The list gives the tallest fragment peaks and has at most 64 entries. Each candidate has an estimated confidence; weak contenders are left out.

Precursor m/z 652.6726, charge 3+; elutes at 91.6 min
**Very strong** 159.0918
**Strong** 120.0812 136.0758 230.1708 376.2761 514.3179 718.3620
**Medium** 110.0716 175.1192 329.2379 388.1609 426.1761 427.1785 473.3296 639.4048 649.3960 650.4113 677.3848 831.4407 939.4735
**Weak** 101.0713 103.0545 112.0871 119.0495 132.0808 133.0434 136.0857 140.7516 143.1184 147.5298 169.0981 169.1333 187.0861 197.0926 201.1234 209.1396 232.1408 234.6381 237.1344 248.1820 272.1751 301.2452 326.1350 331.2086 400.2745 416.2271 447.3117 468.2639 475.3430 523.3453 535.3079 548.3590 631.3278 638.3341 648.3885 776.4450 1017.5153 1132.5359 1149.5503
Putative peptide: (tmt)-VANYFDWISYHVGR, probability 99%
Calculated mass: 1954.9893 Da; Cleavages seen: 13 of 13; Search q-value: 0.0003; Residues the ladder does not order: none
Fragment ions:
  175.1192 y1 +R
  232.1408 y2 +G
  331.2086 y3 +V
  468.2639 y4 +H
  234.6381 y4++
  631.3278 y5 +Y
  718.3620 y6 +S
  831.4407 y7 +I
  416.2271 y7++
  1017.5153 y8 +W
  1132.5359 y9 +D
  329.2379 b1 +(tmt)-V
  400.2745 b2 +A
  514.3179 b3 +N
  677.3848 b4 +Y
  939.4735 b6 +FD
  301.2452 a1
  201.1234 IS internal
  209.1396 HV-CO internal
  237.1344 HV internal
  388.1609 SYH internal
  110.0716 imm. H
  112.0871 imm. R-NH3
  120.0812 imm. F
  136.0758 imm. Y
  159.0918 imm. W
  230.1708 cleaved tag

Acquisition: The sample under study is from Felis catus. Experimental condition: material: serum. Proteolysis: trypsin. Acquisition was done on Q Exactive.